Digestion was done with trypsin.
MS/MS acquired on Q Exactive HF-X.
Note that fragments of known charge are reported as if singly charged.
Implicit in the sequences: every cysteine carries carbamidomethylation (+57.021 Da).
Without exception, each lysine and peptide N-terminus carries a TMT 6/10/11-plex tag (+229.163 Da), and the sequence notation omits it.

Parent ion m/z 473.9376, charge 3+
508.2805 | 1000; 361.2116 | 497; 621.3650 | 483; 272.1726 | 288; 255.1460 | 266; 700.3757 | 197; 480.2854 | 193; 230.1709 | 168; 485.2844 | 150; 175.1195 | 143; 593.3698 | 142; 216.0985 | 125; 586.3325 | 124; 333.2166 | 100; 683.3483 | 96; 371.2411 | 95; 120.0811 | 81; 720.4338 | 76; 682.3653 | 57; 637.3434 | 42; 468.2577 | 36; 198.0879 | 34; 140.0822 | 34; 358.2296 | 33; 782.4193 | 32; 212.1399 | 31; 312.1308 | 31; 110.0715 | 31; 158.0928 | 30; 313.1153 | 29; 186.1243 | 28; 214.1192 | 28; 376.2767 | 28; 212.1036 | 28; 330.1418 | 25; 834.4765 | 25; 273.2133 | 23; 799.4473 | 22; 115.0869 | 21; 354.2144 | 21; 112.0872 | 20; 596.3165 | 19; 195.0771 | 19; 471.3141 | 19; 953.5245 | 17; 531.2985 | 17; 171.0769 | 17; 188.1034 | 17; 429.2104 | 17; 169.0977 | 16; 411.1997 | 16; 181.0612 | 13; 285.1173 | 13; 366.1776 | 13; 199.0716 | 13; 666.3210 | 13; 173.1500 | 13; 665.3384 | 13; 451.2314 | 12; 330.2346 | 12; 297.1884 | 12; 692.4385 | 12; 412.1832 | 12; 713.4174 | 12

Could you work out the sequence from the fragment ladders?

The precursor sits at m/z 473.9376 with charge 3+, so the neutral mass is 1418.791 Da.

Reading the y ions from the C-terminus, with water plus a proton (19.018) as the start:
y1 175.1195: +156.1017 = R
y2 272.1726: +97.0531 = P
y3 371.2411: +99.0685 = V
y4 485.2844: +114.0433 = N
y5 586.3325: +101.0481 = T
y6 700.3757: +114.0432 = N
y7 799.4473: +99.0716 = V
What remains between the final y ion and the whole peptide (MH+)? 620.35 = a stretch of undetermined residues

b ladder, starting at 1.007 for a proton, read from the N-terminus:
b1 361.2116: +360.2043 = M with the terminal +229.16
b2 508.2805: +147.0689 = F
b3 621.3650: +113.0845 = L/I
b4 720.4338: +99.0688 = V
b5 834.4765: +114.0427 = N

The matched peptide is MFIVNTNVPR, calculated mass 1418.791 Da. Caveat: nothing in these steps tells L from I.

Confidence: 99%
Assignments: imm. R-NH3 at 112.09; imm. F at 120.08; y1-NH3 at 158.09; y1 at 175.12; y3++ at 186.12; internal-NT-CO at 188.10; internal-NT-H2O at 198.09; internal-VN at 214.12; internal-NT at 216.10; tag ion at 230.17; y2-NH3 at 255.15; y2 at 272.17; internal-NTN-H2O at 312.13; internal-NTN at 330.14; a1 at 333.22; y3-NH3 at 354.21; b1 at 361.21; y3 at 371.24; internal-VNTN at 429.21; a2 at 480.29; y4 at 485.28; b2 at 508.28; y5 at 586.33; a3 at 593.37; b3 at 621.37; y6-H2O at 682.37; y6-NH3 at 683.35; a4 at 692.44; y6 at 700.38; b4 at 720.43; y7-NH3 at 782.42; y7 at 799.45; b5 at 834.48